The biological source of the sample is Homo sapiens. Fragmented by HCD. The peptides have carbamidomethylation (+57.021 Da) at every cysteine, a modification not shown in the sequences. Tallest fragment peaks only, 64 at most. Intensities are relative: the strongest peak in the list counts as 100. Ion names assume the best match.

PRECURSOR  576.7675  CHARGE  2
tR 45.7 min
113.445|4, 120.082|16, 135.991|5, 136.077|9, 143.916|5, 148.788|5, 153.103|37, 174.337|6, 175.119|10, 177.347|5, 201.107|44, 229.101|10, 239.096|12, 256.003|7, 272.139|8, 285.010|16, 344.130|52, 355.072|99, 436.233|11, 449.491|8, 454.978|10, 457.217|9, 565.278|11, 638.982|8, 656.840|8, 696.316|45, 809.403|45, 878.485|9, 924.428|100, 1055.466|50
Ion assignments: {"120.082": "imm. F", "175.119": "y1", "201.107": "a2", "229.101": "b2", "272.139": "y2-NH3", "344.130": "b3", "436.233": "y3", "457.217": "b4", "565.278": "y4", "696.316": "y5", "809.403": "y6", "924.428": "y7", "1055.466": "y8"}
Proposed peptide: PMDIMEFNR
Estimated confidence: 99%
Molecular formula: C49H77N13O15S2; Mass error: +8.8 ppm; Share of listed intensity explained: 62%; Bonds covered: 7 of 8; Taxon: Homo sapiens